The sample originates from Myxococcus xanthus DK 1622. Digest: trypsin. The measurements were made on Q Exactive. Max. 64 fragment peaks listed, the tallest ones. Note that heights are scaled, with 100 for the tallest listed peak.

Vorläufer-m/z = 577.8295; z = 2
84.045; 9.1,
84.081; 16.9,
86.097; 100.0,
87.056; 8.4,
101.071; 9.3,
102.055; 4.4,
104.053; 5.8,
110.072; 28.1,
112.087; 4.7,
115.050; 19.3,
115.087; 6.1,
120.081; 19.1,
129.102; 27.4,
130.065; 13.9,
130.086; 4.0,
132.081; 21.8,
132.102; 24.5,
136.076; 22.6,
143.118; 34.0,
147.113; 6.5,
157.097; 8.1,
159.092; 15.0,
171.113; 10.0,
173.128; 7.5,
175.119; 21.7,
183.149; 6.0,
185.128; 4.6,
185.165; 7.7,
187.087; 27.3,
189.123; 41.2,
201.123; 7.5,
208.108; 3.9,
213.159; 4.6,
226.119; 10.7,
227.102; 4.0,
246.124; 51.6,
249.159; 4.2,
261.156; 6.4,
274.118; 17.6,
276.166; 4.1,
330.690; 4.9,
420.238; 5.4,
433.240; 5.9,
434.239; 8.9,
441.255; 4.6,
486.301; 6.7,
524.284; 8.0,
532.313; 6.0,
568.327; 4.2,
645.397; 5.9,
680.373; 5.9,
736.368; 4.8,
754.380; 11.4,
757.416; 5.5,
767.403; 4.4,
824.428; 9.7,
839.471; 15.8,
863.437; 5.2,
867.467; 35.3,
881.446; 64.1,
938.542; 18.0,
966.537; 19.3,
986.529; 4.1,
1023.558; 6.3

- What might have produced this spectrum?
    GLNRPESLVGL, high

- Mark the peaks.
  132.102 (y1), 189.123 (y2), 171.113 (b2), 441.255 (b4), 754.380 (b7), 867.467 (b8), 434.239 (b8^2), 966.537 (b9), 1023.558 (b10), 736.368 (b7-H2O), 143.118 (a2), 839.471 (a8), 938.542 (a9), 84.045 (imm E-H2O), 86.097 (imm L/I), 87.056 (imm N), 102.055 (imm E), 112.087 (imm R-NH3)

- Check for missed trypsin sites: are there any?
  None present.

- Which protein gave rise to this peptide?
  Uncharacterized protein (MXAN_0804, Q1DE56), residues 620 to 630.

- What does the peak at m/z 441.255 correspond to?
  m/z 441.255 is b4: the first 4 residues (GLNR), charge 1+.